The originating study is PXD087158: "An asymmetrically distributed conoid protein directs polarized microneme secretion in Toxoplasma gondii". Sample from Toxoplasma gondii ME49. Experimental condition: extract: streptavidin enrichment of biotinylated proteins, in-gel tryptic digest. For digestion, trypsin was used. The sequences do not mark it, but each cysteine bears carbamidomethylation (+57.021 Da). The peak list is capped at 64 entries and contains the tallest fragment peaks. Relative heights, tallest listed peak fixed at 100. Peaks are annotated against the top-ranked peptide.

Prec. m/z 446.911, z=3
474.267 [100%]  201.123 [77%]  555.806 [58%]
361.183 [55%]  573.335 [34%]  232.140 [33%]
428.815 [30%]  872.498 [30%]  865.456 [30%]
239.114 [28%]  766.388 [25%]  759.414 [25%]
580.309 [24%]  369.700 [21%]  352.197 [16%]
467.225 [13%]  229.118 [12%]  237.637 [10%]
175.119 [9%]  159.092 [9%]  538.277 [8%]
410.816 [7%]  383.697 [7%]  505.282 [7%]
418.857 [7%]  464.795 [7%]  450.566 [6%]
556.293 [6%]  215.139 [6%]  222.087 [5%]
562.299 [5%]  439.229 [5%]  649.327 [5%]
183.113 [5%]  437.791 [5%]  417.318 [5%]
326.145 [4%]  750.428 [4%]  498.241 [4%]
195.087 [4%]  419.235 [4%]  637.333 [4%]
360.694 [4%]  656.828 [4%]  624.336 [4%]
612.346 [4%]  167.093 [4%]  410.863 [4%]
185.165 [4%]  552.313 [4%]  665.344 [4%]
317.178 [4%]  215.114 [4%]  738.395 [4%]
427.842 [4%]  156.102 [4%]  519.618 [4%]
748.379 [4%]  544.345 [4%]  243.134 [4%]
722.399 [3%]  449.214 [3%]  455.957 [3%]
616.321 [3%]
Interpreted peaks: 159.092: immonium W, 175.119: y1, 201.123: a2, 215.114: y2-NH3, 215.139: int. IT, 229.118: b2, 232.140: y2, 237.637: y4++, 239.114: int. TH, 243.134: int. LE, 352.197: int. ITH, 361.183: y3, 383.697: b6++, 439.229: a4, 449.214: b4-H2O, 467.225: b4, 474.267: y4, 505.282: y8++, 538.277: int. THLW, 552.313: a5, 555.806: y9++, 562.299: b5-H2O, 573.335: y5, 580.309: b5, 612.346: y10++, 738.395: a6, 748.379: b6-H2O, 759.414: y6, 766.388: b6, 865.456: b7, 872.498: y7
Leading candidate: DITHLWVLEGR
Confidence: very strong
Close rivals: none close
Monoisotopic mass: 1337.7092 Da; Intensity explained: 77%; Cleavages seen: 10 of 10; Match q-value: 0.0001; Protein match: Elongation factor 2 family protein (TGME49_286080, S8GGS4); Order not fixed by the main ion series: none